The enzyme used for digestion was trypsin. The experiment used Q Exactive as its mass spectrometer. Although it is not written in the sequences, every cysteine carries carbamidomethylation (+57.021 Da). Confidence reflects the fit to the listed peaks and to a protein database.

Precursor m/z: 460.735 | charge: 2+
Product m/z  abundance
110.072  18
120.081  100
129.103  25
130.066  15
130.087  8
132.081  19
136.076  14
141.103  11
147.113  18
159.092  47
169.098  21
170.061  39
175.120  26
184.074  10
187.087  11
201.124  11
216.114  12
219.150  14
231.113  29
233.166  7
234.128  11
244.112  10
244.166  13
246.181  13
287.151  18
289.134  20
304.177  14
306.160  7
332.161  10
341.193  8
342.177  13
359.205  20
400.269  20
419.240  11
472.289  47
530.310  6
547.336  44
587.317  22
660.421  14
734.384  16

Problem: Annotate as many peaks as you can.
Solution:
175.120 → y1 +R
359.205 → y3 +PS
472.289 → y4 +L
587.317 → y5 +D
734.384 → y6 +F
341.193 → y3-H2O
342.177 → y3-NH3
306.160 → a2
120.081 → imm(F)
159.092 → imm(W)

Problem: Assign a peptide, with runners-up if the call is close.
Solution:
  WFDLPSR [0.99]

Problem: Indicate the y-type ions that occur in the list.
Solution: y1, y3, y4, y5 and y6.

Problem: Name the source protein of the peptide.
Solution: Serine-threonine kinase receptor-associated protein (NCU00879, V5IQ04), residues 193 to 199.